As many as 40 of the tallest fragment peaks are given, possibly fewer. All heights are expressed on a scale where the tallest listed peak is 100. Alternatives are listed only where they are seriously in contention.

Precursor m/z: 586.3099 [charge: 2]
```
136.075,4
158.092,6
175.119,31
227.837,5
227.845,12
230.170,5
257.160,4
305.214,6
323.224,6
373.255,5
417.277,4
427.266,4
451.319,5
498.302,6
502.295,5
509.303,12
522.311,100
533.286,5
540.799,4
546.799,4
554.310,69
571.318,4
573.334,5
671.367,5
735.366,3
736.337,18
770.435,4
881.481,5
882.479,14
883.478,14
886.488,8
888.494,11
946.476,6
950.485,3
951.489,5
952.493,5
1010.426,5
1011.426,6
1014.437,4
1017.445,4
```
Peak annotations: 175.119 y1 +R; 373.255 y3 +VV; 502.295 y4 +E; 573.334 y5 +A; 158.092 y1-17; 257.160 y2-17; 735.366 b4-64; 554.310 prec-64^2; 305.214 tag ion
Putative peptide: (tmtpro)-M(ox)M(ox)AEVVR [90%]
Mods: a TMTpro tag on the N-terminus, oxidation on M1 and oxidation on M2; Monoisotopic mass: 1170.6062 Da; Protein: Protein O-glucosyltransferase 1 (POGLUT1, Q8NBL1); Position in protein: 76-82

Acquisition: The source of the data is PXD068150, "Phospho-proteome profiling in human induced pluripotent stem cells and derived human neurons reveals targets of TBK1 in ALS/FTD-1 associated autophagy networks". This one is from Homo sapiens. Recorded for this sample: method: TMTpro 18-plex, Orbitrap HCD MS2. Proteolytic enzyme: trypsin. Peptides were fragmented with HCD.